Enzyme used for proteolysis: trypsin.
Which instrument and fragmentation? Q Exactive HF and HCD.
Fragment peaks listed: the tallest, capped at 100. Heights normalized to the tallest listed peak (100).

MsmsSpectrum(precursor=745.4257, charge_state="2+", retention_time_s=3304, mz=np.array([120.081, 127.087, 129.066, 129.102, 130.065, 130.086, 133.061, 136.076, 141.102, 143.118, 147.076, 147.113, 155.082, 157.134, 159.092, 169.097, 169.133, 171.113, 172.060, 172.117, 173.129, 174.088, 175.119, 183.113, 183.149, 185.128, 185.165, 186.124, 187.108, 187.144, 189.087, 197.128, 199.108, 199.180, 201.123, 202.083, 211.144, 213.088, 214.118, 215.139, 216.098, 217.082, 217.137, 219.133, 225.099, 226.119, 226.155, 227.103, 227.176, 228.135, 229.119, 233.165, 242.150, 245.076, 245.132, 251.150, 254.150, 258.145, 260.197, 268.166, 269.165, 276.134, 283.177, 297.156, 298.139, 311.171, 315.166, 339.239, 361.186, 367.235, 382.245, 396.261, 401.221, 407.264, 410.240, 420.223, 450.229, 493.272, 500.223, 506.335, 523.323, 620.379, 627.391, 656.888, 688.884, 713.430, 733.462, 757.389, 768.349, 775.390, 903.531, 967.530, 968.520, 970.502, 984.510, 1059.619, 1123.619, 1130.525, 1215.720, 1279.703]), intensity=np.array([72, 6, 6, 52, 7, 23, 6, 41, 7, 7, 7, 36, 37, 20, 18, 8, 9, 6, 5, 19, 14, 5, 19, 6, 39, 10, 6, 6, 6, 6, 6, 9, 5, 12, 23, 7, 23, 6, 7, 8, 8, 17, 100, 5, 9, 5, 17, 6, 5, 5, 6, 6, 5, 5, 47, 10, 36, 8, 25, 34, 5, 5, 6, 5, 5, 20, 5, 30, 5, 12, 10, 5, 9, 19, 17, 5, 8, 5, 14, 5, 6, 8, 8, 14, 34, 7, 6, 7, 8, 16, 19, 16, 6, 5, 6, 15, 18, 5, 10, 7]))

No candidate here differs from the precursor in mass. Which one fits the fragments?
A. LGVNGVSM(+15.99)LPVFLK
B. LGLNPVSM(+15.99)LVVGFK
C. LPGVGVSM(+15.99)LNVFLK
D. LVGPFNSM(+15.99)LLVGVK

Result: C, LPGVGVSM(+15.99)LNVFLK.

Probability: 99%
Explained peaks: 147.113 y1, 260.197 y2, 407.264 y3, 506.335 y4, 620.379 y5, 733.462 y6, 967.530 y8, 1123.619 y10, 1279.703 y12, 688.884 y13²⁺, 211.144 b2, 268.166 b3, 367.235 b4, 523.323 b6, 757.389 b8, 984.510 b10, 129.102 y1-H2O, 130.086 y1-NH3, 903.531 y8-CH4SO, 1059.619 y10-CH4SO, 656.888 y13-CH4SO²⁺, 183.149 a2, 339.239 a4, 713.430 precursor-CH4SO²⁺, 214.118 internal GVG, 254.150 internal PGV, 311.171 internal PGVG, 361.186 internal NVF, 410.240 internal PGVGV, 120.081 immonium F